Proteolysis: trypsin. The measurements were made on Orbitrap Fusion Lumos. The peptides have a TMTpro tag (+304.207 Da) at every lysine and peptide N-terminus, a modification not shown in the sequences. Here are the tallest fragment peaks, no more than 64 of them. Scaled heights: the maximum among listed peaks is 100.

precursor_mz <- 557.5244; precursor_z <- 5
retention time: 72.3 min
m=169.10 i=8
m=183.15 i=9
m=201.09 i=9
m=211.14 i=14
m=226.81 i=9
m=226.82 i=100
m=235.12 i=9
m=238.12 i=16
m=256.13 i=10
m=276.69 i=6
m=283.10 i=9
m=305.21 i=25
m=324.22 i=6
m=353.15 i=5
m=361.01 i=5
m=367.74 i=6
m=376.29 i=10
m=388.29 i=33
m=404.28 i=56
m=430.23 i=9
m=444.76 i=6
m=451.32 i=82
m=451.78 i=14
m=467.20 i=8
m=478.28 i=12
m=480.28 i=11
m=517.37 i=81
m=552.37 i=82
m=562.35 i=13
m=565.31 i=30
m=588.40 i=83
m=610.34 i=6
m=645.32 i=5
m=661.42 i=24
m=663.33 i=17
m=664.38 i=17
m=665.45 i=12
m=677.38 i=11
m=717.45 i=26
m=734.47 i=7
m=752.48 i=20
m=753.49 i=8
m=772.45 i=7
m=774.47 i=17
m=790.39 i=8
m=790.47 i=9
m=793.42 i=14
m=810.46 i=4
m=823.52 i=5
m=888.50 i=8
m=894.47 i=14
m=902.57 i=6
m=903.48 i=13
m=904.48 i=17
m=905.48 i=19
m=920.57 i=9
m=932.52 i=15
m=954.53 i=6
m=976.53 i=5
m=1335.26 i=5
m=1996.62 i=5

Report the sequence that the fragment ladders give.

Precursor neutral mass is 2782.586 Da (m/z 557.5244, charge state 5+).

We read the y series from the C-terminus, starting from water plus a proton (19.018):
y1 451.32: +432.30 = K(+304.21)
y2 552.37: +101.05 = T
y3 665.45: +113.08 = L/I
y4 752.48: +87.03 = S
y5 823.52: +71.04 = A
y6 920.57: +97.05 = P
From the end of the y ladder to the whole peptide (MH+): 1863.02 = a gap that this step does not resolve

Reading the b ions from the N-terminus, with a proton (1.007) as the start:
b1 404.28: +403.27 = V with the terminal +304.21
b2 517.37: +113.09 = L/I
b3 588.40: +71.03 = A
b4 717.45: +129.05 = E
b5 774.47: +57.02 = G
b6 888.50: +114.03 = N

Given the precursor mass, the b ion at 888.50 and the y ion at 920.57 break bonds that are 975.53 apart: a gap that this step does not resolve

Result: VLAEGN[975.53 Da]PASLTK, incomplete where a mass is shown. Mass does not tell L from I, so L stands for either.

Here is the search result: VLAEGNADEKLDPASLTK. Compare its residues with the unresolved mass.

ADEK(+304.21)LD accounts for the 975.53 gap (calc. 975.520).
Peptide mass: 2782.590 Da (calculated).

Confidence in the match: 99%
Labelled peaks:
  451.32 y1
  552.37 y2
  276.69 y2²⁺
  665.45 y3
  752.48 y4
  823.52 y5
  920.57 y6
  404.28 b1
  517.37 b2
  588.40 b3
  717.45 b4
  774.47 b5
  888.50 b6
  932.52 b12²⁺
  324.22 y3-H2O²⁺
  734.47 y4-H2O
  367.74 y4-H2O²⁺
  902.57 y6-H2O
  451.78 y6-H2O²⁺
  376.29 a1
  169.10 PA internal
  201.09 AE internal
  238.12 PAS-H2O internal
  256.13 PAS internal
  562.35 EK internal
  661.42 KLD internal
  677.38 DEK internal
  790.47 DEKL internal
  305.21 whole tag